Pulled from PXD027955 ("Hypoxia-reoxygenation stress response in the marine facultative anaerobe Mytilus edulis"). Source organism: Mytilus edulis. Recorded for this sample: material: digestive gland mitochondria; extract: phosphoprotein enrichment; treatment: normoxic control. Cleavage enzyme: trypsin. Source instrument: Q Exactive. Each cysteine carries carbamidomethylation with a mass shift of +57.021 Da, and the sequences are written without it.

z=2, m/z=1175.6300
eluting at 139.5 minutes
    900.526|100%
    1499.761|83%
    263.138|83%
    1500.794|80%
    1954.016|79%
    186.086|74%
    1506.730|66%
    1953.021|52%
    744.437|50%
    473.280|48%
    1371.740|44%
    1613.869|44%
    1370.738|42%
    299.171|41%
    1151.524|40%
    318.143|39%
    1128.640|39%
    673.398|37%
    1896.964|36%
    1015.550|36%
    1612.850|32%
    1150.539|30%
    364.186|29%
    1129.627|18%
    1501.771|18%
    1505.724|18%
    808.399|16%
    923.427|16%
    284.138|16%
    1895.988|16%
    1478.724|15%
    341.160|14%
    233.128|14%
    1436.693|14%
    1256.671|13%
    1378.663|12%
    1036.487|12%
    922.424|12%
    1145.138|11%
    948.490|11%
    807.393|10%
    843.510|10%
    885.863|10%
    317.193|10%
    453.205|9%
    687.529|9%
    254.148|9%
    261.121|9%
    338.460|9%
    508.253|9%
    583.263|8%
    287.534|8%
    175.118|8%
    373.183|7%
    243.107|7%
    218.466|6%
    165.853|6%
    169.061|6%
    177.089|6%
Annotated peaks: y1 = 175.118 | y3 = 317.193 | y5 = 473.280 | y7 = 673.398 | y8 = 744.437 | y9 = 843.510 | y10 = 900.526 | y11 = 1015.550 | y12 = 1128.640 | y13 = 1256.671 | y14 = 1370.738 | y15 = 1499.761 | y16 = 1612.850 | y18 = 1895.988 | y18 2+ = 948.490 | y19 = 1953.021 | b2 = 186.086 | b3 = 299.171 | b2-NH3 = 169.061 | internal-NQ = 243.107 | internal-VGP = 254.148 | internal-PW = 284.138 | internal-GPW = 341.160 | y14 isotope = 1371.740 | y19 isotope = 1954.016
Candidates:
* ANIVGPWIENQLDGVASIGVAAR	confident, 99%
PTMs: none
Formula: C104H168N30O32
Matched intensity: 55%
Cleavages seen: 17 of 22
Precursor neutral mass: 2349.245 Da